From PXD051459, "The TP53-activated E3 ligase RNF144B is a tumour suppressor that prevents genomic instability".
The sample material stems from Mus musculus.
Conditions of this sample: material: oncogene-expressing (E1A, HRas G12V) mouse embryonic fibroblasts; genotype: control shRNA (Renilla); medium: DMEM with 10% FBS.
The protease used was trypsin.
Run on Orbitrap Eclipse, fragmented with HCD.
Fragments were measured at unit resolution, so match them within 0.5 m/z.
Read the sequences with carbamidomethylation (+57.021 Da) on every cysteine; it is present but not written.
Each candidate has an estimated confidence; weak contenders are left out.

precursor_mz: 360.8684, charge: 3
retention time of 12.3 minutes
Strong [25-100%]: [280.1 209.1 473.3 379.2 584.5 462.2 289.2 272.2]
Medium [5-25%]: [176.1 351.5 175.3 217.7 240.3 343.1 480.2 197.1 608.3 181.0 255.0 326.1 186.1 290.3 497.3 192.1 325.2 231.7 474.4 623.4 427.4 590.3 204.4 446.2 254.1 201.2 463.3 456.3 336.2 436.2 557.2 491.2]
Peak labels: 289.2: y2+ +NR, 473.3: y4+ +LA, 209.1: b2+ +AH, 280.1: b3+ +A, 379.2: b4+ +V, 480.2: b5+ +T, 608.3: b6+ +Q, 272.2: y2-NH3+, 456.3: y4-NH3+, 462.2: b5-H2O+, 590.3: b6-H2O+, 463.3: b5-H2O+ isotope, 474.4: y4+ isotope
Proposed peptide: AHAVTQLANR (confidence 99%)
Mods: none
Monoisotopic mass: 1079.5836 Da
Backbone bonds with an ion: 6 of 9
Species: Mus musculus